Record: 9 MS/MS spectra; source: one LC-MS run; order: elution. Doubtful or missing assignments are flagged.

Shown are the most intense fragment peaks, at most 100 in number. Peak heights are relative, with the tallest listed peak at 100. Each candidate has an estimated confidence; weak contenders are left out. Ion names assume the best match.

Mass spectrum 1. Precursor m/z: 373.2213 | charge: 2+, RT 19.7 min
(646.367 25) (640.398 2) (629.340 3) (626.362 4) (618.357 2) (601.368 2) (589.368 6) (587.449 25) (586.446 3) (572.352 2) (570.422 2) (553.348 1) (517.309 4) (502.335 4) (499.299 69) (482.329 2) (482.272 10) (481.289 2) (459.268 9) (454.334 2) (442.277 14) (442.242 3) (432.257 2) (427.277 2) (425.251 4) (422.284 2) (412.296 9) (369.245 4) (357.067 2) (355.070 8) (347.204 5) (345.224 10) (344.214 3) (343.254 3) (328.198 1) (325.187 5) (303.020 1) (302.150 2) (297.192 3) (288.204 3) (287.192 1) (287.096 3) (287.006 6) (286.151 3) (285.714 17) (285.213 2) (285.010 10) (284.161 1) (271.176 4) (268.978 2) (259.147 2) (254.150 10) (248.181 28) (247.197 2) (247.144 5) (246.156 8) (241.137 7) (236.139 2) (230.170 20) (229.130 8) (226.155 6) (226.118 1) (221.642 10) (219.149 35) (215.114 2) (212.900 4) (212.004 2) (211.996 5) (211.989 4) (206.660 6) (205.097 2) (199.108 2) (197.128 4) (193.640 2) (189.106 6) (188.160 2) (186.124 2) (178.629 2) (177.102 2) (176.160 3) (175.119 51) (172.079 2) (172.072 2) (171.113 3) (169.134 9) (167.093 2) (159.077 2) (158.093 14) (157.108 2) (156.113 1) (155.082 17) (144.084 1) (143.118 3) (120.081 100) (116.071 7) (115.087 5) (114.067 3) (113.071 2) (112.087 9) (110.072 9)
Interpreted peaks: -
ID: no reliable match

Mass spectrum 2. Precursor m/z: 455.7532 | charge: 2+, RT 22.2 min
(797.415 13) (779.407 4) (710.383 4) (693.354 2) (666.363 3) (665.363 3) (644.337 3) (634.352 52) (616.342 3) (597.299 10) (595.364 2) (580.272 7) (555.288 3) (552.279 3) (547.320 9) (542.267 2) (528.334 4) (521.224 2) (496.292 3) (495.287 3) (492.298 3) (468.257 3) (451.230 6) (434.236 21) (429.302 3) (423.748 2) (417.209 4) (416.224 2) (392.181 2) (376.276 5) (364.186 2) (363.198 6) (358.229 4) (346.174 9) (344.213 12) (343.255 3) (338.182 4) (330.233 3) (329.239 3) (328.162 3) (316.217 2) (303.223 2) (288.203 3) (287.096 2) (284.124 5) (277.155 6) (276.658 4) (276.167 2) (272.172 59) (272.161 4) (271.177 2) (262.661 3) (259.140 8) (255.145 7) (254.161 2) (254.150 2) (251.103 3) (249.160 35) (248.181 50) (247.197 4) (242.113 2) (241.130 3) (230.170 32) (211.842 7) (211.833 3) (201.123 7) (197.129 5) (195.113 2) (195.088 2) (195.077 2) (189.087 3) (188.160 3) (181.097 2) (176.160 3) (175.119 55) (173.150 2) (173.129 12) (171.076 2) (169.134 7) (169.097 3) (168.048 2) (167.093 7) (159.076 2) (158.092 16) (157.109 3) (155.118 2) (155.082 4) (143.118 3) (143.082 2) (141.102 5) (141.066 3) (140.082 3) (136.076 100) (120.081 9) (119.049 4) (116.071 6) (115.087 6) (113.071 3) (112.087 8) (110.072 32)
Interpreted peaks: -
ID: no reliable match

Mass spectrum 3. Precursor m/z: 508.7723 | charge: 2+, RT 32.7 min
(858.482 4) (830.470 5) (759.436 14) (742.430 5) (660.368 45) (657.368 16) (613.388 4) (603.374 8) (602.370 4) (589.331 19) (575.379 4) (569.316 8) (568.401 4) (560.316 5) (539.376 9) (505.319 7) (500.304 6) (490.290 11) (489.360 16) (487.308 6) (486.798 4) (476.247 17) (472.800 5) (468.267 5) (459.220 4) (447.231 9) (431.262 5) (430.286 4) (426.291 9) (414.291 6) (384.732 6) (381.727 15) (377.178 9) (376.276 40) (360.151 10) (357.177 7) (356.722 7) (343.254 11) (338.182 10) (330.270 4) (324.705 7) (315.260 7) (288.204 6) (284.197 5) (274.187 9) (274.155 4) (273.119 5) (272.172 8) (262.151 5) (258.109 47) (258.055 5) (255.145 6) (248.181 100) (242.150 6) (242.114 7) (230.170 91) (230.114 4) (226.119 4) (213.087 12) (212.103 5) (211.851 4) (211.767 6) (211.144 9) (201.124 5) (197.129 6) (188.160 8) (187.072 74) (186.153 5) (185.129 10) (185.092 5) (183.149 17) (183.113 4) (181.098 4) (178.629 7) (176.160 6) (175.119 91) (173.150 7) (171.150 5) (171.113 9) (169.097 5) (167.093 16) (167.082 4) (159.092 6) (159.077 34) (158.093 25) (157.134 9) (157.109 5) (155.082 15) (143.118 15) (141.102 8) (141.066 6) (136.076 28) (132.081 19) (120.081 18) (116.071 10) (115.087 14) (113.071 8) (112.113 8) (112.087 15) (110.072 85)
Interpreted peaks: -
ID: unidentified

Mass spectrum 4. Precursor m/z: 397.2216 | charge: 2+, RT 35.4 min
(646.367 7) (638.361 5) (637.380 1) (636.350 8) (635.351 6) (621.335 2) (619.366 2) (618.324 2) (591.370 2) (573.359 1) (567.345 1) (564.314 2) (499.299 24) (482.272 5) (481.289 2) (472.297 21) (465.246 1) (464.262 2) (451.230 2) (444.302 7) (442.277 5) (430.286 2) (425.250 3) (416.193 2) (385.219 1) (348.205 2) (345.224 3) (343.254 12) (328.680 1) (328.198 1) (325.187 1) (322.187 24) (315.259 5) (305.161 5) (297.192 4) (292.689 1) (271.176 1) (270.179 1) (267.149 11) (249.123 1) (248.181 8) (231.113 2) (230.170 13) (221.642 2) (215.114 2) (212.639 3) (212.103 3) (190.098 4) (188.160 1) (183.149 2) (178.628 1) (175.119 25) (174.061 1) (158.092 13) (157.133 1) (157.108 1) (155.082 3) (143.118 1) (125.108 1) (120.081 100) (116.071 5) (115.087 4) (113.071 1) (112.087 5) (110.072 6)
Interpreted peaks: -
ID: unassigned

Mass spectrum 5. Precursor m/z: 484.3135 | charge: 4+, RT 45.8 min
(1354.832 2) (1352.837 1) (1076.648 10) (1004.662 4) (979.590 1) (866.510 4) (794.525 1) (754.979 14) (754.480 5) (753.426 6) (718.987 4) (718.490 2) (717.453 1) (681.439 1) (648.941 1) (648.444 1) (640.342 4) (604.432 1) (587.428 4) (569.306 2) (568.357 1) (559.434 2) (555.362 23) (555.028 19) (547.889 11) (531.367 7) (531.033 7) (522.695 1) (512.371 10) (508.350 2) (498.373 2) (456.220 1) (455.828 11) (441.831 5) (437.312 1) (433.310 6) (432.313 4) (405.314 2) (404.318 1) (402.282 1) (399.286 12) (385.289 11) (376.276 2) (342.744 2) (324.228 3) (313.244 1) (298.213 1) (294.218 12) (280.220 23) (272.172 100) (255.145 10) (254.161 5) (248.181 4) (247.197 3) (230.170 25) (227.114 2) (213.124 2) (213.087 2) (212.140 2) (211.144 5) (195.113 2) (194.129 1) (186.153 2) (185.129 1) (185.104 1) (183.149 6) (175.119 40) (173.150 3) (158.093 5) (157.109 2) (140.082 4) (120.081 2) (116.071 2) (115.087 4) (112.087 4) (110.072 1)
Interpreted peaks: -
ID: unknown

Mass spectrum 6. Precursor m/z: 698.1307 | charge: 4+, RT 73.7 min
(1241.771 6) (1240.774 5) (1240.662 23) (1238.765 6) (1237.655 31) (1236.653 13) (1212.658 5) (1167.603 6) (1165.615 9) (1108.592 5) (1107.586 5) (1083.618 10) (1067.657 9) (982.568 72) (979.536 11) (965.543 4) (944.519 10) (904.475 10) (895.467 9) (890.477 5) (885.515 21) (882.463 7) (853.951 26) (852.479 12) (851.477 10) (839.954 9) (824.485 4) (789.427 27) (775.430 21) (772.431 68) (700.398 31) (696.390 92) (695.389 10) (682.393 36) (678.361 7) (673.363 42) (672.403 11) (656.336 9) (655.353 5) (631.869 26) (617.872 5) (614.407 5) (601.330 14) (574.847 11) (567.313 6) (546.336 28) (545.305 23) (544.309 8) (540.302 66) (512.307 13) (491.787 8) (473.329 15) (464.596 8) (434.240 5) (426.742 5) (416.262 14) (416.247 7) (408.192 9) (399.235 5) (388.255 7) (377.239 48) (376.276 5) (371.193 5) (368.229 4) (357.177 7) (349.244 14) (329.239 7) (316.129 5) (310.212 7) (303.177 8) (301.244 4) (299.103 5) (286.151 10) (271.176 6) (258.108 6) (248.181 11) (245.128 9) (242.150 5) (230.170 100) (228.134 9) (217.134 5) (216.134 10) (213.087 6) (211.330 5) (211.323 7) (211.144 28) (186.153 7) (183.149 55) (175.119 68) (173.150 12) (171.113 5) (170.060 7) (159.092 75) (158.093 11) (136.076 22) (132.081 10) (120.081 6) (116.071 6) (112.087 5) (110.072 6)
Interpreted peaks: -
ID: no reliable match
Seems to contain ions of: [TMT6plex]-WQGVPFYLR (2+, m/z 697.89): 175.119: y1, 544.309: b2, 601.330: b3, 695.389: y5, 700.398: b4, 851.477: y7, 944.519: b6, 979.536: y8, 1107.586: b7

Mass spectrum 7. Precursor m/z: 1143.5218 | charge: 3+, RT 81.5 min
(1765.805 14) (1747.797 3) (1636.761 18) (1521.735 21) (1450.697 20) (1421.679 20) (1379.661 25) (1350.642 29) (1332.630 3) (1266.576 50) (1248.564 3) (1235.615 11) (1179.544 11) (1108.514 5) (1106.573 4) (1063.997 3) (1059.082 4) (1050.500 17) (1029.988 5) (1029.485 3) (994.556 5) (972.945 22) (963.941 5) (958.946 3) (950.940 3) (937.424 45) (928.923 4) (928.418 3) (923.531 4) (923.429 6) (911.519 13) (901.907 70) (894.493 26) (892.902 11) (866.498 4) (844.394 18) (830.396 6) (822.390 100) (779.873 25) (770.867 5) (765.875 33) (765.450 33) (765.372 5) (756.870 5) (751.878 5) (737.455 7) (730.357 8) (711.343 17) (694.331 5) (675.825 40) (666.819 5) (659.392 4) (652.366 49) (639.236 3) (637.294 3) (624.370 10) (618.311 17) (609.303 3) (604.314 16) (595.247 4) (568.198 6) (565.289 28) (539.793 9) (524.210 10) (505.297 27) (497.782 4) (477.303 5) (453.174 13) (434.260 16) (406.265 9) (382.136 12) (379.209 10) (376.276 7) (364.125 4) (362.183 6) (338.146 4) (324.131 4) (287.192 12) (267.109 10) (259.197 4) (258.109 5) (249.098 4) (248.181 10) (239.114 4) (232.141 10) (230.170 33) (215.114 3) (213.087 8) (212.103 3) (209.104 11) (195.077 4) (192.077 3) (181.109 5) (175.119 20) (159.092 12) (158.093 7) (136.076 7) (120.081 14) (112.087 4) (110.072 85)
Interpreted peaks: -
ID: no reliable match

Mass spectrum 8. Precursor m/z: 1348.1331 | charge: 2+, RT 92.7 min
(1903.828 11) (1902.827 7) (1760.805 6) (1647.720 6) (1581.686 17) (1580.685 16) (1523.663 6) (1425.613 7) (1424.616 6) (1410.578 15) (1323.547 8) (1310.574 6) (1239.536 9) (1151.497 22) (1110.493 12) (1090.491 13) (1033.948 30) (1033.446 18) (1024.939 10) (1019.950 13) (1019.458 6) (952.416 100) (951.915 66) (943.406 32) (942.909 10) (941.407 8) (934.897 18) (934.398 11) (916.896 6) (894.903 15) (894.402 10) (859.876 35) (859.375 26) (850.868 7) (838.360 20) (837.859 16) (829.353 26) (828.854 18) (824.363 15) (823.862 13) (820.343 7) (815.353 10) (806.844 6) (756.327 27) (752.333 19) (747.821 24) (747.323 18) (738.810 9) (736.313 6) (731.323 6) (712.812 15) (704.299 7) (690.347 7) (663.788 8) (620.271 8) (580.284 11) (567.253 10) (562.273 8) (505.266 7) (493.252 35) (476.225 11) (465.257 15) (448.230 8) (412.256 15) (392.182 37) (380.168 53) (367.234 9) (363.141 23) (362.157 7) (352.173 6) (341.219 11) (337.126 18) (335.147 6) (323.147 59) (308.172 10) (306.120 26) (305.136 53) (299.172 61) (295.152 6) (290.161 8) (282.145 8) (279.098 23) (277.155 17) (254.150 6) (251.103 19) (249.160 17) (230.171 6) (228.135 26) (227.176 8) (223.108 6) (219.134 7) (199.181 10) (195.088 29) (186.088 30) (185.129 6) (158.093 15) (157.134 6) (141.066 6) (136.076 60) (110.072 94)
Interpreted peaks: 1580.685: b14, 1523.663: y11-NH3, 1151.497: b21-H2O^2+, 110.072: imm. H, 136.076: imm. Y, 230.171: cleaved tag, 1581.686: b14 isotope
ID: [Acetyl]-MASTPQIAVVDYDM[Oxidation]GNLHSAC[Carbamidomethyl]K[TMT6plex] (prob. 25%); else [Acetyl]-M[Oxidation]ASTPQIAVVDYDMGNLHSAC[Carbamidomethyl]K[TMT6plex] (prob. 20%)
Positional isomers that this scan does not fully resolve.

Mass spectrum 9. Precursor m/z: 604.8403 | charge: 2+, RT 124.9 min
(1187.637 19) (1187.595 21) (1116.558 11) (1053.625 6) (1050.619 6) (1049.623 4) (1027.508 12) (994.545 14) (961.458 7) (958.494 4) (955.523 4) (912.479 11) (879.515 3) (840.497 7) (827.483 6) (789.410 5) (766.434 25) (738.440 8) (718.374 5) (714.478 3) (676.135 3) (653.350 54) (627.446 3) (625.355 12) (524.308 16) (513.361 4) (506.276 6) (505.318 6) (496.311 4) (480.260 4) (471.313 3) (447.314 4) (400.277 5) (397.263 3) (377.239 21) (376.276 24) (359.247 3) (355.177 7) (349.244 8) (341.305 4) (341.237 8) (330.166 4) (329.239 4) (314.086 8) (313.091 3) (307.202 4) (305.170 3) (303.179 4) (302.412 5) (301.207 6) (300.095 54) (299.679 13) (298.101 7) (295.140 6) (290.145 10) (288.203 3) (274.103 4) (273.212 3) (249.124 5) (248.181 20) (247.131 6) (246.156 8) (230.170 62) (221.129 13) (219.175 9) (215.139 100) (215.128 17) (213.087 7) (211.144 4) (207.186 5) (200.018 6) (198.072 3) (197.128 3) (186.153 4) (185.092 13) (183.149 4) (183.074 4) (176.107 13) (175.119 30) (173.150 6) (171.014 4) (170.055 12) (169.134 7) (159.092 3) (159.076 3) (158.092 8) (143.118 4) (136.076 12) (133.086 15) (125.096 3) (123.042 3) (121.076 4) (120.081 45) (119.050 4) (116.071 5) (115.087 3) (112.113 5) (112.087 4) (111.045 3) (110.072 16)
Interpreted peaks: -
ID: no confident match

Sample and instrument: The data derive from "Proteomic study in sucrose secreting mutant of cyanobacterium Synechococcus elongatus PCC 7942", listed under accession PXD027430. Origin (species): Synechococcus elongatus PCC 7942 = FACHB-805. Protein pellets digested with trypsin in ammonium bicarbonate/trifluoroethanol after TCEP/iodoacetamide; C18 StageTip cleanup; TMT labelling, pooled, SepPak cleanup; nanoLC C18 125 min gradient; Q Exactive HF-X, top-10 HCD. Conditions of this sample: strain: PCC 7942. Cleaved with trypsin.